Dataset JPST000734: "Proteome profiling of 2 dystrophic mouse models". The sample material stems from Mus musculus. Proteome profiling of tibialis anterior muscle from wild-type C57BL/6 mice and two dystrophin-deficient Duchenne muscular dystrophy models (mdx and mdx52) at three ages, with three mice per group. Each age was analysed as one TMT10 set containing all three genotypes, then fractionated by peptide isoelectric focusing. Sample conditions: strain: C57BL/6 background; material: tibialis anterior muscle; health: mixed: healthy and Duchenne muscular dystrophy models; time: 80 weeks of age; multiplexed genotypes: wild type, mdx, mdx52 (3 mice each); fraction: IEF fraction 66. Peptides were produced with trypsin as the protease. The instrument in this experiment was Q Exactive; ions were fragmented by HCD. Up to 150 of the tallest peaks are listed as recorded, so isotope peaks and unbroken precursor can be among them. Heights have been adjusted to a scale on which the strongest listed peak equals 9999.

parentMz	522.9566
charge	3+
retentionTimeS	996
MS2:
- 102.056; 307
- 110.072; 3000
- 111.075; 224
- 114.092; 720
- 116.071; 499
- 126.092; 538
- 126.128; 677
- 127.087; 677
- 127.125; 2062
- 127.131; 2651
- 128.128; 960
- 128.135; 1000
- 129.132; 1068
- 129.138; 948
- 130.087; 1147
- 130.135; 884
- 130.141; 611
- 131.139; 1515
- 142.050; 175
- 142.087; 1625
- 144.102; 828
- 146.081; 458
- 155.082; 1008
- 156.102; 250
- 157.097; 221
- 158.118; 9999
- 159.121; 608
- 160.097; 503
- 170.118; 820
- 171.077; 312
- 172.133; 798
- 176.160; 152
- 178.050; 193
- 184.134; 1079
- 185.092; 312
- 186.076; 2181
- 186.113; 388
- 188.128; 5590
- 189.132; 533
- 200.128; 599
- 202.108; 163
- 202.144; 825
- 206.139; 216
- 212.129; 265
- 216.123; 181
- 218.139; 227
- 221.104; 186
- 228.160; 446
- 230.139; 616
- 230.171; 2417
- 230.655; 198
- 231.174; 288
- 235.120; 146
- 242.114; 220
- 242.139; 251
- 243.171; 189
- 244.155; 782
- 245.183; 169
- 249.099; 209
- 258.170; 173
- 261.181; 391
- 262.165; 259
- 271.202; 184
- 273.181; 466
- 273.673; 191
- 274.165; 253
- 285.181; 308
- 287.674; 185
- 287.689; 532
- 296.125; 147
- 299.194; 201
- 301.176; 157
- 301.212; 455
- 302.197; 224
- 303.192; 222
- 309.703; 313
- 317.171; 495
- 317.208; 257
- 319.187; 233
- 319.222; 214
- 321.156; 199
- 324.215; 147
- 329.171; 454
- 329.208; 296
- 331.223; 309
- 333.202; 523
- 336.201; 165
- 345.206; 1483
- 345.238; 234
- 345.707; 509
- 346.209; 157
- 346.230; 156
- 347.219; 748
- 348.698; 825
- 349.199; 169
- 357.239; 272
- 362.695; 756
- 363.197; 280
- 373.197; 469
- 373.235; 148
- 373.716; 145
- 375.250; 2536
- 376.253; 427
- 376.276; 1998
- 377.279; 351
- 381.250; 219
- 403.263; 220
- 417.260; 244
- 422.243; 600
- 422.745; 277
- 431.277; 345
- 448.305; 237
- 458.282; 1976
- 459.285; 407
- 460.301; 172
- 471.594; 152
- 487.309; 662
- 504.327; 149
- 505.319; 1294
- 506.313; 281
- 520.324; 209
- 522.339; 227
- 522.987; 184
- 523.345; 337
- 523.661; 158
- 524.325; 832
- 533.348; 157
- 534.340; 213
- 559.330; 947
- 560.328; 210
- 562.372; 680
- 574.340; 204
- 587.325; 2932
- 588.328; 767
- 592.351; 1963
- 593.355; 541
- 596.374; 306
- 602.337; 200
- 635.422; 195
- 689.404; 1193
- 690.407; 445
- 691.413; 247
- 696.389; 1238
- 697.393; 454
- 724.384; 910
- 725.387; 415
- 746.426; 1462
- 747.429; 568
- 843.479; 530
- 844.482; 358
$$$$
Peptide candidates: {"[TMT6plex]-K[Succinyl]EHPGPSEK[TMT6plex]": "90%"}
Modifications: a TMT 6/10/11-plex tag on the N-terminus, succinylation on K1 and a TMT 6/10/11-plex tag on K9
Chemical formula: C63[13C]8H113N15[15N]2O22
Theoretical neutral mass: 1565.8455 Da
Mass error: +1.6 ppm
Explained intensity: 45%
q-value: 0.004
Protein: Triadin (Trdn, E9Q9K5)
Protein positions: 406-414
Taxon: Mus musculus
Annotated peaks: 102.056 is imm E | 110.072 is imm H | 111.075 is imm H M+1 | 126.128 is reporter | 127.125 is reporter | 127.131 is reporter | 128.128 is reporter | 128.135 is reporter | 129.132 is reporter | 129.138 is reporter | 130.135 is reporter | 130.141 is reporter | 131.139 is reporter | 230.171 is cleaved tag | 231.174 is cleaved tag M+1 | 242.114 is int(GPS) | 244.155 is y2-H2O++ | 287.674 is y3-H2O++ | 336.201 is y4-H2O++ | 345.206 is y4++ | 345.707 is y4++ M+1 | 346.209 is y4++ M+2 | 362.695 is b3++ | 363.197 is b3++ M+1 | 373.716 is y5++ | 376.276 is y1 | 377.279 is y1 M+1 | 422.243 is y6++ | 422.745 is y6++ M+1 | 458.282 is b1 | 459.285 is b1 M+1 | 487.309 is y2-H2O | 505.319 is y2 | 559.330 is a2 | 574.340 is y3-H2O | 587.325 is b2 | 588.328 is b2 M+1 | 592.351 is y3 | 593.355 is y3 M+1 | 689.404 is y4 | 690.407 is y4 M+1 | 691.413 is y4 M+2 | 696.389 is a3 | 697.393 is a3 M+1 | 724.384 is b3 | 725.387 is b3 M+1 | 746.426 is y5 | 747.429 is y5 M+1 | 843.479 is y6 | 844.482 is y6 M+1